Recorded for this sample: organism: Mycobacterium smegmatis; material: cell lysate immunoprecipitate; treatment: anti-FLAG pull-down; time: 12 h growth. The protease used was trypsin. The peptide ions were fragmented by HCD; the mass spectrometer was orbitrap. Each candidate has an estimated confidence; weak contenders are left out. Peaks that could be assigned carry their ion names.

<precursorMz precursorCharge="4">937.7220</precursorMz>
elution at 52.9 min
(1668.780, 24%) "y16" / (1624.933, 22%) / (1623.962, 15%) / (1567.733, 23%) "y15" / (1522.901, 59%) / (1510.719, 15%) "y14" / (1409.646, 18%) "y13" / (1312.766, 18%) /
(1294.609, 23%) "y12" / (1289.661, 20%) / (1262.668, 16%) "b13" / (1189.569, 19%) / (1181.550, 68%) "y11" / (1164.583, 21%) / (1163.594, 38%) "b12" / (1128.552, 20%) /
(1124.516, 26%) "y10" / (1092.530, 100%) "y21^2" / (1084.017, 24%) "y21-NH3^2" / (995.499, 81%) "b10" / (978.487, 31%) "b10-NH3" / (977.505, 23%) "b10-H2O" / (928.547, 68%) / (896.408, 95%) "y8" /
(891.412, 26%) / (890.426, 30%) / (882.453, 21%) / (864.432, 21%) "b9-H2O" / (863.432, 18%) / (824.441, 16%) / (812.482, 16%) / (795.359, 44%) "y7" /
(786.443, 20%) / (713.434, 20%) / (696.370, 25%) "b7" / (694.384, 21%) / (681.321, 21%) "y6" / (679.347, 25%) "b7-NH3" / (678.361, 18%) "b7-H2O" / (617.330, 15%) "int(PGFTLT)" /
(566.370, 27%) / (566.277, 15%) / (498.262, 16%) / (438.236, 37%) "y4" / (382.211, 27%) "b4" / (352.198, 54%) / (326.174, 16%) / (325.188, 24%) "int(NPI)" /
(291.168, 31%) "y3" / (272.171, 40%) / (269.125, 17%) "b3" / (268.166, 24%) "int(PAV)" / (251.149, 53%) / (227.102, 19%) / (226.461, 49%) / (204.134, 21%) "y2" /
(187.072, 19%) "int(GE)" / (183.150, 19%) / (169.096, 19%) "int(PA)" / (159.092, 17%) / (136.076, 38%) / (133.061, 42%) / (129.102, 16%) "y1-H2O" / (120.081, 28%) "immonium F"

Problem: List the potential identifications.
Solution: GNPINTVGELPAVGSSAPGFTLTGTDLGEVTNDQFSGK (0.90)

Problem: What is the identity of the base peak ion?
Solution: The signal at m/z 1092.530 is annotated y21^2: the last 21 residues (PGFTLTGTDLGEVTNDQFSGK), charge 2+.